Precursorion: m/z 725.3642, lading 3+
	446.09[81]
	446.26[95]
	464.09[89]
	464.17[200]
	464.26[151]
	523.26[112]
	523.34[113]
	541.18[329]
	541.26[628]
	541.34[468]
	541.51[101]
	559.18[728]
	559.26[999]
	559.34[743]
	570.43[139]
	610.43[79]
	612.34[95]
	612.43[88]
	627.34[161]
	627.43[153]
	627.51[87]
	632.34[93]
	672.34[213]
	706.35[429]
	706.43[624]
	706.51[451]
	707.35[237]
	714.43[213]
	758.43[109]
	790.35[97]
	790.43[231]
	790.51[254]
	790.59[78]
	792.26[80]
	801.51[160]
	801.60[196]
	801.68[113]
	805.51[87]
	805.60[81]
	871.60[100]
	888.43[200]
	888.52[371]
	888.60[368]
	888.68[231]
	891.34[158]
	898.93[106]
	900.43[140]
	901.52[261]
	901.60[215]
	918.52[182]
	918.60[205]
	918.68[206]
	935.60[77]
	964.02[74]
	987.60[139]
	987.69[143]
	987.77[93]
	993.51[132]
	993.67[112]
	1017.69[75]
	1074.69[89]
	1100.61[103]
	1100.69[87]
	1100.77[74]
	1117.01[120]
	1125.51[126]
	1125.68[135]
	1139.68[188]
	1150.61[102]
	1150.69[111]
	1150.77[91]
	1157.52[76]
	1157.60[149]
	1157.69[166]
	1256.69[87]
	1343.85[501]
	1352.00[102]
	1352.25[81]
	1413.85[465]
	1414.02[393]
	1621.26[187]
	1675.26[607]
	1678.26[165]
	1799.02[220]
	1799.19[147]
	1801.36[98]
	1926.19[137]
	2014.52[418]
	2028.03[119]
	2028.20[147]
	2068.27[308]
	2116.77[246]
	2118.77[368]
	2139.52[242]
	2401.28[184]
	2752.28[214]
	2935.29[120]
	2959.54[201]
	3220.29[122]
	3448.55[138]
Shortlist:
  EITREELSAAGVQYGH(cam)QTK (long shot)
Annotation:
570.43  y_4
627.34  y_5 +G
790.51  y_6 +Y
918.68  y_7 +Q
1017.69  y_8 +V
1074.69  y_9 +G
559.26  y_15^3+
758.43  b_6
871.60  b_7 +L
1100.61  b_10 +SAA
1157.69  b_11 +G
1256.69  b_12 +V
1799.02  b_16
964.02  b_17^2+ +Q
2028.20  b_18 +T
610.43  y_5-NH3
901.52  y_7-NH3
612.34  b_5-NH3
1139.68  b_11-H2O
900.43  b_16^2+ or y_7-H2O

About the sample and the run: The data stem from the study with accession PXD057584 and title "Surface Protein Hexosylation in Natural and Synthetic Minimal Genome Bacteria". Organisms in this study: Mycoplasmoides genitalium G37 and Mycoplasma mycoides subsp. capri str. GM12. Proteins were proteolysed with trypsin. Spectra were acquired on LTQ Orbitrap Velos Pro. Fragments were measured at unit resolution, so match them within 0.5 m/z.